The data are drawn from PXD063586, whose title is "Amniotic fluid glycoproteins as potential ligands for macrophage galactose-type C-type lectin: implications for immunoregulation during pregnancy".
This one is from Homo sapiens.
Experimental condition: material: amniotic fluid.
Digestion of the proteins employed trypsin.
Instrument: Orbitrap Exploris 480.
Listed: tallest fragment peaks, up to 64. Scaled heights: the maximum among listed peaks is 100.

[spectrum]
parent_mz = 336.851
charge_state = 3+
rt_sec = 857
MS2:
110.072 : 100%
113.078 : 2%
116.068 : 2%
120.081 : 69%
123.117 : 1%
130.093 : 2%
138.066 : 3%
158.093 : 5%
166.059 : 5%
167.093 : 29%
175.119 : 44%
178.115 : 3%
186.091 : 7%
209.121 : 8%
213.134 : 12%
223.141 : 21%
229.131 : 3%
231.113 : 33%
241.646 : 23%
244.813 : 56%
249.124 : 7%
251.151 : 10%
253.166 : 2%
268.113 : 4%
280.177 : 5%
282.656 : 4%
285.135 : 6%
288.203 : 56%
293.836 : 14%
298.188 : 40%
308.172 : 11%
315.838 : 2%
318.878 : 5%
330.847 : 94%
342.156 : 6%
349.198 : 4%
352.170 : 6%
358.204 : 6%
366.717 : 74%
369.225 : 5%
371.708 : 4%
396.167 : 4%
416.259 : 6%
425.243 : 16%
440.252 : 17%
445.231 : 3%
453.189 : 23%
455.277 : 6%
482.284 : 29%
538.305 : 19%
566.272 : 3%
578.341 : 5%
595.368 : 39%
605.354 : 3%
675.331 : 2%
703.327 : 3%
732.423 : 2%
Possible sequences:
1. EFHLH(cam)LR | 0.90
Calculated monoisotopic mass: 1007.5301 Da | Backbone bonds with an ion: 6 of 6 | Precursor neutral mass: 1007.531 Da
Matched peaks: 110.072 [imm. H], 120.081 [imm. F], 158.093 [y1-NH3], 175.119 [y1], 241.646 [y3²⁺], 244.813 [y5³⁺], 249.124 [a2], 251.151 [int HL], 280.177 [int LH(cam)-CO], 285.135 [int FH], 288.203 [y2], 293.836 [y6³⁺], 298.188 [y4²⁺], 308.172 [int LH(cam)], 330.847 [precursor-H2O³⁺], 352.170 [b5-H2O²⁺], 358.204 [y5-NH3²⁺], 366.717 [y5²⁺], 396.167 [b3-H2O], 440.252 [y6²⁺], 445.231 [int HLH(cam)], 482.284 [y3], 578.341 [y4-NH3], 595.368 [y4], 703.327 [b5-H2O], 732.423 [y5]